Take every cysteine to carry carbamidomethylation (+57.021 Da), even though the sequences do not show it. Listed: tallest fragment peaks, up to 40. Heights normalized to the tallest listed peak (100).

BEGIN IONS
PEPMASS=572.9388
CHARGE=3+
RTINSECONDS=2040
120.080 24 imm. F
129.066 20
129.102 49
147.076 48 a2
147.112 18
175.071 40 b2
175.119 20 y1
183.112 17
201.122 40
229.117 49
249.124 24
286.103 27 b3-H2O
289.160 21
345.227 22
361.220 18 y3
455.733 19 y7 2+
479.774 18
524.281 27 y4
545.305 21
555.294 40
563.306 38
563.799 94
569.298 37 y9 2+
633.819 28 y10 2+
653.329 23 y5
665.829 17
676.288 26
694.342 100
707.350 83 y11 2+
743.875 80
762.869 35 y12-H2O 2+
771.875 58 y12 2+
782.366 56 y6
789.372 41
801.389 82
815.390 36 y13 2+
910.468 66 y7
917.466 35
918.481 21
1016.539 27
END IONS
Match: SSEFENIKEEYSVR
Chance of being right: 0.99
PTMs: none
Molecular formula: C74H113N19O28
Precursor error: -3.3 ppm
Explained intensity: 42%
Source protein: Protein disulfide-isomerase A5 (PDIA5, Q14554)
Location: 212-225
Species: Homo sapiens
Specificity: one end was not made by the enzyme

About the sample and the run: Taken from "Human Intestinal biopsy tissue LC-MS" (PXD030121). The material is from Homo sapiens. Sample details: material: colon biopsy tissue; clinical group: severe ulcerative colitis; treatment: none (no infliximab history). Digest: trypsin. Spectra were recorded on Orbitrap Exploris 480 using HCD fragmentation.